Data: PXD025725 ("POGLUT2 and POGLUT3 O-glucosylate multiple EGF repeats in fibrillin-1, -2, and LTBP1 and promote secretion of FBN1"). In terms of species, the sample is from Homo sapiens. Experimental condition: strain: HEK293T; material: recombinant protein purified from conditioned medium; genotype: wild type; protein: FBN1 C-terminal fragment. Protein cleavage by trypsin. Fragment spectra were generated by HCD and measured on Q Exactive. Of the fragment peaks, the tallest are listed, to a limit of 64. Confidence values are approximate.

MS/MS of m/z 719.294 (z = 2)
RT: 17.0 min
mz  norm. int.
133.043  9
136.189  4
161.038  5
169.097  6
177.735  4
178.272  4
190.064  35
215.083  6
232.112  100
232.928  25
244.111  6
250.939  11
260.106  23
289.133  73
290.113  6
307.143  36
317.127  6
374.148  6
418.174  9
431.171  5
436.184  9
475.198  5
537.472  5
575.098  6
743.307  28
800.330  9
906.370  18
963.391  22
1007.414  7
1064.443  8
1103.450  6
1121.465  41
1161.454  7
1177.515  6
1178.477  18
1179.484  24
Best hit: (cam)-C(cam)VNTYGSYEC(cam)K (prob. 35%); else C(cam)VNTYGSYE(cam)C(cam)K (prob. 10%)
Same sequence; the site is what is uncertain.
Neutral mass: 1436.573 Da
Matched peaks (top candidate): {"y2": 307.143, "y3": 436.184, "y6": 743.307, "y7": 906.370, "y8": 1007.414, "y9": 1121.465, "b2": 317.127, "b3": 431.171, "y2-NH3": 290.113, "y3-H2O": 418.174, "y9-H2O": 1103.450, "a1": 190.064, "a2": 289.133, "immonium C(cam)": 133.043}